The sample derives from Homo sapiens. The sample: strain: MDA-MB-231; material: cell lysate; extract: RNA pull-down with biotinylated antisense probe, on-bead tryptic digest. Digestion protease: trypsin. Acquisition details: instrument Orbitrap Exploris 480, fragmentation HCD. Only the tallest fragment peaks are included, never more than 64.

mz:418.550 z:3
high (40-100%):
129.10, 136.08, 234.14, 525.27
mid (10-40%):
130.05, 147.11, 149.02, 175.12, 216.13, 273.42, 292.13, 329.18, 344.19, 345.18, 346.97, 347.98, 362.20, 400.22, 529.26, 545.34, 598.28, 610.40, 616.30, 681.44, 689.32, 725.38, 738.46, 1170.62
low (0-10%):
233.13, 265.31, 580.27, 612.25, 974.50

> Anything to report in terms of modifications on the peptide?
No modification to report.

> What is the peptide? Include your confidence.
KAEAESLYQSK [high, 99%]

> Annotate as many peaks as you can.
y1-H2O (129.10) | Imm-Y (136.08) | y1 (147.11) | y2-H2O (216.13) | y2 (234.14) | int(YQ) (292.13) | b3 (329.18) | y3-H2O (344.19) | y3-NH3 (345.18) | y3 (362.20) | b4 (400.22) | y4 (525.27) | b5 (529.26) | b6-H2O (598.28) | b6 (616.30) | y6 (725.38)

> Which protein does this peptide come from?
Keratin, type II cytoskeletal 1 (KRT1, P04264), residues 366 to 376.

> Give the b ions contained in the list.
b3, b4, b5 and b6.